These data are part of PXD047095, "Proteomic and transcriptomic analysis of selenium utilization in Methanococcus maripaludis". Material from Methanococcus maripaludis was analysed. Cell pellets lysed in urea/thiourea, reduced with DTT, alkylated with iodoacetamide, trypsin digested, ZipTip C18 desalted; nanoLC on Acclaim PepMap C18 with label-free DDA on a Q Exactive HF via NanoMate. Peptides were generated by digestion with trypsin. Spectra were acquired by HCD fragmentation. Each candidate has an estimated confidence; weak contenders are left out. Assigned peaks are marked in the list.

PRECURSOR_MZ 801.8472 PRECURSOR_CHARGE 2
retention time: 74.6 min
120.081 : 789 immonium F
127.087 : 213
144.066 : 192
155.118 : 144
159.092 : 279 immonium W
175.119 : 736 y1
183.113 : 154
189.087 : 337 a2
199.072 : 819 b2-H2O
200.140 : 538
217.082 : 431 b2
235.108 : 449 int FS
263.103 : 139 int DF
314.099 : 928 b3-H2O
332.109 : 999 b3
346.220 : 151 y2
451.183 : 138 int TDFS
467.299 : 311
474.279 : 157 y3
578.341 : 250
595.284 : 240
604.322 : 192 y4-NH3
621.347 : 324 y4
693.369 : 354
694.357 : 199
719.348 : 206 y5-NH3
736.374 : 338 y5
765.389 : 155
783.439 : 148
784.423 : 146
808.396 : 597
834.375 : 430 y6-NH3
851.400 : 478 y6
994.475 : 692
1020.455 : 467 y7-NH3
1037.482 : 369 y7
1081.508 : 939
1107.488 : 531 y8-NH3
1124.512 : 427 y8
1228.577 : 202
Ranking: {"DTDFSWDDFQK(+43.01)R": "90%"}
Formula: C70H95N19O25 | Theoretical neutral mass: 1601.6746 Da | Intensity explained: 65% | Bond coverage: 10 of 11 | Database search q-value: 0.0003 | From protein: Methionine--tRNA ligase (metG, Q6M0E5) | Protein positions: 359-370